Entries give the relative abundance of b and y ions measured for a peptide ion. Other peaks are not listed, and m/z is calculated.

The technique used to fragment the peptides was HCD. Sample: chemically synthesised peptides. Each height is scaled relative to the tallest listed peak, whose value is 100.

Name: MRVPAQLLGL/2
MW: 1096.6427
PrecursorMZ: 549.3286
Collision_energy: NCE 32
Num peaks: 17
132.102 15 y1+
189.123 27 y2+
278.157 4 b5++
288.149 5 b2+
302.207 8 y3+
342.187 29 b6++
387.217 6 b3+
398.729 20 b7++
415.292 1 y4+
455.271 3 b8++
483.781 1 b9++
555.307 14 b5+
683.366 82 b6+
796.450 100 b7+
810.508 1 y8+
909.534 29 b8+
966.555 19 b9+

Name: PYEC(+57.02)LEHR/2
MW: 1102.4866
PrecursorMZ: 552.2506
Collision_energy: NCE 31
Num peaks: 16
175.119 16 y1+
261.123 30 b2+
312.178 27 y2+
357.671 2 y5++
390.166 17 b3+
422.193 5 y6++
441.220 12 y3+
503.724 24 y7++
550.197 6 b4+
554.305 13 y4+
663.281 1 b5+
714.335 42 y5+
792.323 5 b6+
843.378 100 y6+
929.382 4 b7+
1006.441 65 y7+

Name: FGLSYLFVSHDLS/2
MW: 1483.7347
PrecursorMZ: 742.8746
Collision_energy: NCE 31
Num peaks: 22
106.050 8 y1+
110.071 8 H immonium
205.097 99 b2+
219.134 8 y2+
318.181 47 b3+
405.213 24 b4+
471.220 68 y4+
558.252 94 y5+
568.277 20 b5+
633.811 15 b11++
657.320 51 y6+
669.340 3 y12++
681.361 16 b6+
804.389 100 y7+
828.429 6 b7+
917.473 73 y8+
927.497 5 b8+
1080.536 47 y9+
1167.568 72 y10+
1266.615 10 b11+
1280.652 10 y11+
1337.674 15 y12+

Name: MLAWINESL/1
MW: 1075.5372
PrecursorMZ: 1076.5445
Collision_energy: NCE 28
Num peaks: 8
245.132 12 b2+
316.169 71 b3+
462.219 24 y4+
502.248 100 b4+
575.304 15 y5+
615.332 35 b5+
858.418 23 b7+
945.450 13 b8+

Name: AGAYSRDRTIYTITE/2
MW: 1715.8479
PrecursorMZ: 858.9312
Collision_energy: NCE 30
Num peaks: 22
148.060 14 y1+
200.103 14 b3+
249.108 88 y2+
362.192 14 y3+
439.217 13 b8++
463.240 8 y4+
489.741 16 b9++
546.283 15 b10++
606.299 12 b6+
626.303 9 y5+
627.815 28 b11++
634.336 6 y10++
678.339 56 b12++
721.326 100 b7+
734.881 51 b13++
759.383 9 y12++
785.405 87 b14++
794.902 94 y13++
823.413 12 y14++
877.427 13 b8+
996.536 85 y8+
1111.563 14 y9+

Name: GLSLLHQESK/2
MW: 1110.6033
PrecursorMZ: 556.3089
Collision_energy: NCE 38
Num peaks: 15
147.113 86 y1+
171.113 90 b2+
234.145 53 y2+
258.145 74 b3+
314.656 18 y5++
363.187 17 y3+
371.198 12 y6++
427.740 11 y7++
471.256 24 y8++
491.246 52 y4+
628.305 100 y5+
741.389 67 y6+
854.473 22 y7+
878.473 8 b8+
941.505 53 y8+

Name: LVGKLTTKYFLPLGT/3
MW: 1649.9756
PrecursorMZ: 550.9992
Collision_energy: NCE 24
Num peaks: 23
120.066 81 y1+
177.087 100 y2+
213.160 54 b2+
270.181 3 b3+
290.171 3 y3+
306.708 1 b6++
357.231 1 b7++
387.224 26 y4+
398.276 4 b4+
421.279 3 b8++
500.308 3 y5+
502.811 3 b9++
576.345 4 b10++
612.408 3 b6+
632.887 21 b11++
681.413 9 b12++
713.456 2 b7+
719.919 3 y13++
737.955 19 b13++
766.466 7 b14++
769.453 1 y14++
841.551 2 b8+
1004.614 1 b9+

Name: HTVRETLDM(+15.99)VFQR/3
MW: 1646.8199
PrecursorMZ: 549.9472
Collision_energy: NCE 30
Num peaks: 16
175.119 18 y1+
239.114 24 b2+
303.178 14 y2+
362.690 8 b6++
419.233 11 b7++
450.246 30 y3+
476.746 46 b8++
549.314 37 y4+
599.798 8 b10++
655.830 3 y10++
696.350 23 y5+
705.364 44 y11++
755.888 100 y12++
811.377 10 y6+
837.458 3 b7+
952.485 9 b8+

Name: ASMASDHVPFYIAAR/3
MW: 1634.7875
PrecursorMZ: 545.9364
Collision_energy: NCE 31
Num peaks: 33
159.076 31 b2+
175.119 20 y1+
215.642 4 y4++
246.156 7 y2+
290.117 7 b3+
297.174 2 y5++
317.193 41 y3+
350.640 2 b7++
361.154 3 b4+
370.708 1 y6++
400.174 2 b8++
419.235 28 y7++
430.277 38 y4+
448.700 1 b9++
468.769 1 y8++
522.234 3 b10++
537.298 6 y9++
563.213 1 b6+
593.341 34 y5+
594.812 2 y10++
638.328 8 y11++
673.846 29 y12++
700.272 8 b7+
739.366 22 y13++
782.882 12 y14++
799.340 9 b8+
837.462 100 y7+
936.530 9 y8+
1043.462 4 b10+
1073.589 2 y9+
1188.616 1 y10+
1206.525 1 b11+
1275.648 1 y11+

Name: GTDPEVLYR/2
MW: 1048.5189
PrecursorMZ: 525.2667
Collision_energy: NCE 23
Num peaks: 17
159.076 12 b2+
175.119 4 y1+
274.103 11 b3+
338.182 9 y2+
371.156 2 b4+
388.719 100 y6++
446.232 45 y7++
451.266 15 y3+
496.756 1 y8++
500.199 2 b5+
550.335 10 y4+
599.267 6 b6+
679.377 8 y5+
712.351 3 b7+
776.430 79 y6+
875.415 1 b8+
891.457 33 y7+

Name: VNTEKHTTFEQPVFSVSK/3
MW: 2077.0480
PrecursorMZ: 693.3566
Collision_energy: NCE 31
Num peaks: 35
147.113 8 y1+
214.119 23 b2+
234.145 21 y2+
315.166 4 b3+
333.213 6 y3+
355.185 1 b6++
382.221 22 y7++
405.709 3 b7++
420.245 18 y4+
444.209 1 b4+
456.233 6 b8++
529.767 4 b9++
567.314 29 y5+
594.288 15 b10++
658.318 18 b11++
666.382 12 y6+
685.354 1 y12++
706.844 3 b12++
753.883 4 y13++
756.378 4 b13++
763.435 100 y7+
810.410 5 b7+
817.930 3 y14++
882.452 3 y15++
891.493 9 y8+
911.458 5 b8+
932.976 13 y16++
989.997 7 y17++
1020.536 11 y9+
1058.526 4 b9+
1167.604 8 y10+
1187.569 6 b10+
1268.652 3 y11+
1315.628 5 b11+
1369.700 3 y12+